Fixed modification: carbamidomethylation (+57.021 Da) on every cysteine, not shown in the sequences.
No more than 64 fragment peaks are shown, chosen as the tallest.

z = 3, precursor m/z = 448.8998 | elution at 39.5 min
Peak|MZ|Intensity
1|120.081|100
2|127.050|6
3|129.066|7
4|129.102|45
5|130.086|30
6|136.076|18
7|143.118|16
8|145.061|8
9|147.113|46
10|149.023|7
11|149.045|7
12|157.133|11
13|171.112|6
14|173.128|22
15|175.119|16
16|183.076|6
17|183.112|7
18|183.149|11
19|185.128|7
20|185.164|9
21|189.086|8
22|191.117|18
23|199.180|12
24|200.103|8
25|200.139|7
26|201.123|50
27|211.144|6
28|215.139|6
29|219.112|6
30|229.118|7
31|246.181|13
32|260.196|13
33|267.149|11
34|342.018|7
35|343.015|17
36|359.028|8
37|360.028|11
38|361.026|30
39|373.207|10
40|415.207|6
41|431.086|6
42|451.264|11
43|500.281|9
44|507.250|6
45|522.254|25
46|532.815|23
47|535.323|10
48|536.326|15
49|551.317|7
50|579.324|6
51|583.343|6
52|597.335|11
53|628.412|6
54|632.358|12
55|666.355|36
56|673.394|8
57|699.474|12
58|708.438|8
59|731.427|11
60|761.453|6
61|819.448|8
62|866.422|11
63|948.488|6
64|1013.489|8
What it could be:
1. IAFFDTKPYDK: 99%
Modified residues: none | Molecular formula: C65H93N13O18 | Calculated mass: 1343.6762 Da | Explained intensity: 34% | Backbone bonds with an ion: 5 of 10 | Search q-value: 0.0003
Fragment annotation: F immonium (120.081); y1-18 (129.102); y1-17 (130.086); Y immonium (136.076); y1 (147.113); a2 (157.133); b2 (185.128); y8(2+) (507.250); y4 (522.254); y7 (866.422); y8 (1013.489)

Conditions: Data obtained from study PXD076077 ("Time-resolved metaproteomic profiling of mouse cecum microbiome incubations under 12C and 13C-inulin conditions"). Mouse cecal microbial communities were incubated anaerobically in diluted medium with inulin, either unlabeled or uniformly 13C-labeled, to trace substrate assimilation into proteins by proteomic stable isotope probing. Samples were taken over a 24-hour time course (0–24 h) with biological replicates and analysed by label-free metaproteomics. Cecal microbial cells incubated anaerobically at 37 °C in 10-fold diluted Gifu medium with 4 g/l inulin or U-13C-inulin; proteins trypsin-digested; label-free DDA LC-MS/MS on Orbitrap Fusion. Digestion enzyme: trypsin. Spectra from Orbitrap Fusion, fragmentation method HCD.